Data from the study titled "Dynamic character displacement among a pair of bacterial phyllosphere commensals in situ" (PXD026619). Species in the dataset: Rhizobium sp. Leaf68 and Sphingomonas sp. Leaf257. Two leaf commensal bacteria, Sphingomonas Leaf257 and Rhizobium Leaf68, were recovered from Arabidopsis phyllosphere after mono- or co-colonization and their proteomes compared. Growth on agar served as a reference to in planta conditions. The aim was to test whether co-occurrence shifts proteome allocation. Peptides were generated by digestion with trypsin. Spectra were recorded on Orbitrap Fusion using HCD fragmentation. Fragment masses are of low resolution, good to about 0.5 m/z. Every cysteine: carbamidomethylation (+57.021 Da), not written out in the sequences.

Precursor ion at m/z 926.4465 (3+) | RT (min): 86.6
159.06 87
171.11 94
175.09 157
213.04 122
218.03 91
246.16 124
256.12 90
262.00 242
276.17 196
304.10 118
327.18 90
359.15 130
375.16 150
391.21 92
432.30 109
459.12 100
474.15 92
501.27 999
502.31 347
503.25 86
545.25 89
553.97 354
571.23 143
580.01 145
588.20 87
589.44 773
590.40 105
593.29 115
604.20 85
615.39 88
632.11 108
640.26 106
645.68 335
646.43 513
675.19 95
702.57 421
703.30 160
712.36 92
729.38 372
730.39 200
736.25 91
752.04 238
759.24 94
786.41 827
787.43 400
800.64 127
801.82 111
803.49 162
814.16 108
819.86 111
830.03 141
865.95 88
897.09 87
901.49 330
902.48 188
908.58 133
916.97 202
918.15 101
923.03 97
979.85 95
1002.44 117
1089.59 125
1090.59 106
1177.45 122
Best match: NM[Oxidation]ITGAAQMDGAILVVSSTDGPMPQTR
Posterior probability: 65%
Alternative assignments: NMITGAAQM[Oxidation]DGAILVVSSTDGPMPQTR (prob. 35%)
From protein: Elongation factor Tu (tuf, A0A147J9N6) | Residues: 92-118 | Neutral mass: 2776.318 Da
Peak labels (top candidate):
- y4, 501.27
- y7, 786.41
- b14²⁺, 702.57
- y7 iso1, 787.43
- y6, 729.38
- b11²⁺, 553.97
- y4 iso1, 502.31
- b13²⁺, 645.68
- y8, 901.49
- b2, 262.00
- b15²⁺, 752.04
- y6 iso1, 730.39
- y2, 276.17
- y8 iso1, 902.48
- b8, 803.49
- y1, 175.09
- b3, 375.16
- y10, 1089.59
- b12, 1177.45
- y9, 1002.44
- y10 iso1, 1090.59
- y6-NH3, 712.36
- y10²⁺, 545.25
- b6, 604.20